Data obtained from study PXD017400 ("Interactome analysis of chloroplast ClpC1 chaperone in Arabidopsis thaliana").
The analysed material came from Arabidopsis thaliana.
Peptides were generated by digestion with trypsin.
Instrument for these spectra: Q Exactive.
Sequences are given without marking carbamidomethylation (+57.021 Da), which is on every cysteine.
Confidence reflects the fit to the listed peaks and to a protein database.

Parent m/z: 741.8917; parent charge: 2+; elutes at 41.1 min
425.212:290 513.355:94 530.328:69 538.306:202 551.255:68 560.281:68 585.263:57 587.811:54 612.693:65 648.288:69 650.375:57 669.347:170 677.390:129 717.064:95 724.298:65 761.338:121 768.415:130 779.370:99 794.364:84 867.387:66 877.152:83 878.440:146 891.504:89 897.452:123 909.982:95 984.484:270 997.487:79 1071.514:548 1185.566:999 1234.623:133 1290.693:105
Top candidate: ALINSSEVMLFMK [firm]
Molecular formula: C66H111N15O19S2
Precursor error: +4.5 ppm
Bonds covered: 7 of 12
Residues whose order the peaks leave open: A1-I3, L10-K13
Peaks accounted for:
538.306 → y4
669.347 → y5
768.415 → y6
897.452 → y7
984.484 → y8
1071.514 → y9
1185.566 → y10